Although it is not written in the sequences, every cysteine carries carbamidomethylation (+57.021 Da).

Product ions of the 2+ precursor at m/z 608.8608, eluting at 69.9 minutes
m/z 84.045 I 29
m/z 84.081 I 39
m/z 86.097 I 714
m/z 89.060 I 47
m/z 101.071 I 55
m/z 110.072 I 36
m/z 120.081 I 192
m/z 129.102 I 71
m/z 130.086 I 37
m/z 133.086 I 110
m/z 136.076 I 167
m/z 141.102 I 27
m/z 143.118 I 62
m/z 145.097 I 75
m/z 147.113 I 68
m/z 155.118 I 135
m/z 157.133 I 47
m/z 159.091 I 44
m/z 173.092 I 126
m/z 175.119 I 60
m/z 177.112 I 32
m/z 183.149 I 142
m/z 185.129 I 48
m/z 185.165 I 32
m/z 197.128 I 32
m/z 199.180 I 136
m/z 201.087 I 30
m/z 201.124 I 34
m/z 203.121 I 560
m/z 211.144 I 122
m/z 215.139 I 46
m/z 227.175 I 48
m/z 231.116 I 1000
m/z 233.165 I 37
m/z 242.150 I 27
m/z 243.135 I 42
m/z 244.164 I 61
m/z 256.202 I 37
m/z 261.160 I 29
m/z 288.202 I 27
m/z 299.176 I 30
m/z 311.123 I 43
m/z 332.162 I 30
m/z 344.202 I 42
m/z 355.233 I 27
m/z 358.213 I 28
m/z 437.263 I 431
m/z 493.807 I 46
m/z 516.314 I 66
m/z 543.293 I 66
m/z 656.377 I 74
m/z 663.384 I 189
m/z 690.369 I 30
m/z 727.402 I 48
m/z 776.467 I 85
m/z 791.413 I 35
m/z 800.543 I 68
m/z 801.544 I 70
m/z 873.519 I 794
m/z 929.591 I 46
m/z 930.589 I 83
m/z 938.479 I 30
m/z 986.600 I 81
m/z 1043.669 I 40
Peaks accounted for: 231.116 (b_2); 873.519 (y_8); 86.097 (immonium L/I); 203.121 (a_2); 437.263 (y_8++); 120.081 (immonium F); 663.384 (y_6); 183.149 (IP-CO internal); 211.144 (IP internal); 776.467 (y_7); 986.600 (y_9); 656.377 (PLFGQL internal); 129.102 (y_1-H2O); 147.113 (y_1); 516.314 (y_5); 543.293 (PLFGQ internal); 101.071 (immonium Q); 185.129 (LA internal); 157.133 (LA-CO internal); 493.807 (y_9++); 344.202 (b_3); 84.081 (immonium K-NH3); 233.165 (LF-CO internal); 130.086 (y_1-NH3); 201.124 (y_2-NH3); 84.045 (immonium Q-NH3); 261.160 (LF internal); 358.213 (PLF internal); 242.150 (QL internal)
Assignment: VMIPLFGQLAK
Probability correct: 99%
Other possibilities: nothing close
Mods: none | Calculated monoisotopic mass: 1215.7050 Da | Mass error: +1.7 ppm | Backbone bonds with an ion: 6 of 10 | Organism: Psylliodes chrysocephalus

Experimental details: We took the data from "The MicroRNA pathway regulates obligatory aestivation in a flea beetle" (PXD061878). Taxonomy: Psylliodes chrysocephalus. Digestion of the proteins employed trypsin. Fragmentation was carried out by HCD, with Q Exactive as the instrument.